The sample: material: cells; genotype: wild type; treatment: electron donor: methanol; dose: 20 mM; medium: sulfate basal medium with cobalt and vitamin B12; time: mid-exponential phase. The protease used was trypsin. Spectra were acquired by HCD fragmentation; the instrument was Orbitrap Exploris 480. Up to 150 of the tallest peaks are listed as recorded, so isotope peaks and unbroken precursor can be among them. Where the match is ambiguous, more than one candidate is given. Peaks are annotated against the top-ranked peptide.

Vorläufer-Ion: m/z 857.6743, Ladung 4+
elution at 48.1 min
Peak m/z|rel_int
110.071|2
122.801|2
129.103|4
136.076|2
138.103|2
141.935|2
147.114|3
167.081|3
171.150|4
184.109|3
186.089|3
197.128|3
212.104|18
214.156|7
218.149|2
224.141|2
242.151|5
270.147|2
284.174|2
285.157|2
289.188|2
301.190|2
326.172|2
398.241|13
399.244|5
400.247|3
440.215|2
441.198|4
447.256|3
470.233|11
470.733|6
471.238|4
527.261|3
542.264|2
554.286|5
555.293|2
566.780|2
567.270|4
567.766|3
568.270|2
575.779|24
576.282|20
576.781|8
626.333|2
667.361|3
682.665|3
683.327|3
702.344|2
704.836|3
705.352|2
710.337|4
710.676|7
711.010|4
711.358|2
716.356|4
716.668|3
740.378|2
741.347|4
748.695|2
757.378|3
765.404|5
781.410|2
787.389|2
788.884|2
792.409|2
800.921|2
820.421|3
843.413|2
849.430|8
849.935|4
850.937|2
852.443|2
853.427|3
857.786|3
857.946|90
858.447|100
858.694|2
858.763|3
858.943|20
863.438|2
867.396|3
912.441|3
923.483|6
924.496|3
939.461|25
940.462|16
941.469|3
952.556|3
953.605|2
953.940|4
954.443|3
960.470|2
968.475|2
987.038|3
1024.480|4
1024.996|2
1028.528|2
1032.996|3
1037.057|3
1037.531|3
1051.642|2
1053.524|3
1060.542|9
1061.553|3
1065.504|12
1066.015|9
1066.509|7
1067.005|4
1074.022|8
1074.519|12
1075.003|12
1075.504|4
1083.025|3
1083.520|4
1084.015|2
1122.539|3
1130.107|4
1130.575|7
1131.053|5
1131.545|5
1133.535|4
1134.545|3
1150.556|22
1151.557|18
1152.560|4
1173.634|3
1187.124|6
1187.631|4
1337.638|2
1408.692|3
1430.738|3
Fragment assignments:
147.11  y1
284.17  y2
626.33  y5
741.35  y6
939.46  y8
470.23  y8(2+)
527.26  y9(2+)
1150.56  y10
575.78  y10(2+)
242.15  b2
1083.03  b19(2+)
792.41  b21(3+)
129.10  y1-18
1133.54  y10-17
566.78  y10-18(2+)
567.27  y10-17(2+)
224.14  b2-18
326.17  b3-17
440.22  b4-18
441.20  b4-17
554.29  b5-17
667.36  b6-17
781.41  b7-18
852.44  b8-18
923.48  b9-18
702.34  b13-17(2+)
820.42  b15-17(2+)
1074.02  b19-18(2+)
1074.52  b19-17(2+)
1130.58  b20-18(2+)
1131.05  b20-17(2+)
214.16  a2
853.43  parent-17(4+)
184.11  int PN-28
212.10  int PN
110.07  imm. H
136.08  imm. Y
470.73  y8(2+) M+1
471.24  y8(2+) M+2
555.29  b5-17 M+1
567.77  y10-17(2+) M+1
568.27  y10-17(2+) M+2
576.28  y10(2+) M+1
576.78  y10(2+) M+2
940.46  y8 M+1
941.47  y8 M+2
1083.52  b19(2+) M+1
1084.02  b19(2+) M+2
1134.55  y10-17 M+1
1151.56  y10 M+1
1152.56  y10 M+2
Proposed sequence: QITDLLDAAGMKYHVYDETIPNPTDENVHK
Match probability: 90%
PTMs: none
Elemental formula: C150H231N39O51S
Calculated monoisotopic mass: 3426.6402 Da
Source protein: L-threonine dehydrogenase (C3Y92_00550, A0A4P6HFU0)
Protein positions: 54-83
Observed mass: 3426.668 Da
Stretches of unproven order: Q1-I2, T3-T19, P23-T24, E26-V28